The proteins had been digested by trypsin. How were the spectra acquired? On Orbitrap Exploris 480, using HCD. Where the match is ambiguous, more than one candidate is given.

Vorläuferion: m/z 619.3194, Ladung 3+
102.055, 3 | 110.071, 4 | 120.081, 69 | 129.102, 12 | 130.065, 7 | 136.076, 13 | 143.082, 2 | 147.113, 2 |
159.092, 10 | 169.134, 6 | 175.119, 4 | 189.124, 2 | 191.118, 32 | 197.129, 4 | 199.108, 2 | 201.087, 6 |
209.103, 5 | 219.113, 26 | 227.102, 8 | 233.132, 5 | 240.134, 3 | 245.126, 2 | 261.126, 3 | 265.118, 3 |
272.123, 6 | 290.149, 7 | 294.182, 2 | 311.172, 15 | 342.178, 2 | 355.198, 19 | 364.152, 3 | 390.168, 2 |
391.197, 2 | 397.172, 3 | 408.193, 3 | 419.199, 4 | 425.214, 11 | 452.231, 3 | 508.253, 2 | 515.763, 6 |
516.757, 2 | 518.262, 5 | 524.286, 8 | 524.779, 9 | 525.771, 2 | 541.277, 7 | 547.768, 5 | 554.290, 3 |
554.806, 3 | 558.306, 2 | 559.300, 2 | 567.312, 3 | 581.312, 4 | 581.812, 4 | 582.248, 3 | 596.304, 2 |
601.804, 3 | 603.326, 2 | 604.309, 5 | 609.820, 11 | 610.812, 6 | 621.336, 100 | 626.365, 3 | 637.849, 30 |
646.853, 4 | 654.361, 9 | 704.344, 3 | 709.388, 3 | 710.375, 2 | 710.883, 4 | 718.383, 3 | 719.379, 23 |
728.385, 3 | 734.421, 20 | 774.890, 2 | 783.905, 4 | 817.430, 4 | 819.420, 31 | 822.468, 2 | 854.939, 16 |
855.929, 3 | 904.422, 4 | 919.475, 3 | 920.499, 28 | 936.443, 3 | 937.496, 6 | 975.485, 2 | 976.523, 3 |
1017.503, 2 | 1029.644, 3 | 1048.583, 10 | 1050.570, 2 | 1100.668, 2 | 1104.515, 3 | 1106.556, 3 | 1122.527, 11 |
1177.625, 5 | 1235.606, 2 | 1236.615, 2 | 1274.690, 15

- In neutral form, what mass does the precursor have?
  1854.936 Da, found by subtracting 1.00728 from the m/z and multiplying the difference by 3.

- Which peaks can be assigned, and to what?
  y(1) +R 175.119 | y(3) +YS 425.214 | y(4) +V 524.286 | y(5) +P 621.336 | y(5) 2+ 311.172 | y(6) +L 734.421 | y(7) +W 920.499 | y(10) +PEK 1274.690 | y(10) 2+ 637.849 | y(11) 2+ +Y 719.379 | y(12) 2+ +E 783.905 | y(13) 2+ +A 819.420 | y(14) 2+ +A 854.939 | b(2) +FA 219.113 | b(3) +A 290.149 | b(8) 936.443 | b(9) +W 1122.527 | b(10) +L 1235.606 | y(2)-NH3 245.126 | y(3)-NH3 408.193 | y(5)-H2O 603.326 | y(5)-NH3 604.309 | y(11)-H2O 2+ 710.375 | y(12)-H2O 2+ 774.890 | b(9)-H2O 1104.515 | a(2) 191.118 | int AA 143.082 | int PV-CO 169.134 | int PV 197.129 | int PE-CO 199.108 | int AE 201.087 | int PE 227.102 | int YP 261.126 | int AAE 272.123 | int PEK 355.198 | int AEY 364.152 | int EYP 390.168 | int YPEK 518.262 | int PEKW 541.277 | int PEKWL 654.361 | imm E 102.055 | imm F 120.081 | imm Y 136.076 | imm W 159.092 | b(10) iso1 1236.615

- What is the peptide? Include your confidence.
  FAAEYPEKWLPVYSR (99%)

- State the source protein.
  Kynurenine 3-monooxygenase (kmo, F0RAN6, Cellulophaga lytica), residues 384 to 398.

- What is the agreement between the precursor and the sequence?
  From the calculated m/z, 619.3174, an error of +3.2 ppm follows.